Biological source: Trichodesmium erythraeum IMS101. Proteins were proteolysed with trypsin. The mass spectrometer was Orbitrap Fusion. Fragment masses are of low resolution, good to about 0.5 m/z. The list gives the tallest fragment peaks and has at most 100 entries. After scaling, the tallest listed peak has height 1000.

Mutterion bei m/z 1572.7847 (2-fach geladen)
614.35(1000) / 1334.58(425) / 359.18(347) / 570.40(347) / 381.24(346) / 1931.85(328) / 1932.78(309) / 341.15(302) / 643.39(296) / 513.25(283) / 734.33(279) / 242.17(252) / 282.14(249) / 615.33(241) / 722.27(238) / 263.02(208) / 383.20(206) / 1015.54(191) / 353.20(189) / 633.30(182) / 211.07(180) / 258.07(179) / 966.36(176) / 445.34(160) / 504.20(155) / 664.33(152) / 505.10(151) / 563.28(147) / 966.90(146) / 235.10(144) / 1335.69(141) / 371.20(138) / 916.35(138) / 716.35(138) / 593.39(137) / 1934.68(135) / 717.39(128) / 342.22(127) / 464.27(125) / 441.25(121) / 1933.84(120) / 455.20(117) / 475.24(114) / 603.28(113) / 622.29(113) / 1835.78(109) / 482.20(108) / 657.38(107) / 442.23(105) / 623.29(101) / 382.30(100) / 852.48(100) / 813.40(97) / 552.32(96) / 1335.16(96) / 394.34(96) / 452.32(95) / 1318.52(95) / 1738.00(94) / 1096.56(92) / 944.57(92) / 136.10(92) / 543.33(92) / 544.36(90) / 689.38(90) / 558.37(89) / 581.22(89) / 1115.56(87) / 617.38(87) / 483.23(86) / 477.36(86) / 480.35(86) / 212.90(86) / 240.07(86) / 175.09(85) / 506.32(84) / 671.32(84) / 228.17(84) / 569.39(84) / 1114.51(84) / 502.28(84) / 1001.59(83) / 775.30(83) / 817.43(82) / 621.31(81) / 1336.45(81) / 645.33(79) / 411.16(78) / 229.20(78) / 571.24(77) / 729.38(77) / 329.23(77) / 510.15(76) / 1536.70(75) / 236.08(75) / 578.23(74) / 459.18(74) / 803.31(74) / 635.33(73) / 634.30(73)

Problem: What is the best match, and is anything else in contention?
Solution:
* YVIQETPLAVVPPSGGSDGWSFQDTPLGAR	99%

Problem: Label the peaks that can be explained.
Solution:
m/z 175.09: y(1) +R
m/z 513.25: y(5)
m/z 614.35: y(6) +T
m/z 729.38: y(7) +D
m/z 1334.58: y(12)
m/z 1536.70: y(14) +SD
m/z 1931.85: y(19)
m/z 966.36: y(19)^2+
m/z 263.02: b(2) +YV
m/z 504.20: b(4) +IQ
m/z 633.30: b(5) +E
m/z 734.33: b(6) +T
m/z 944.57: b(8) +PL
m/z 1015.54: b(9) +A
m/z 1114.51: b(10) +V
m/z 228.17: y(2)-18
m/z 716.35: b(6)-18
m/z 813.40: b(7)-18
m/z 1096.56: b(10)-18
m/z 235.10: a(2)
m/z 803.31: a(7)
m/z 634.30: b(5) iso1
m/z 1932.78: y(19) iso1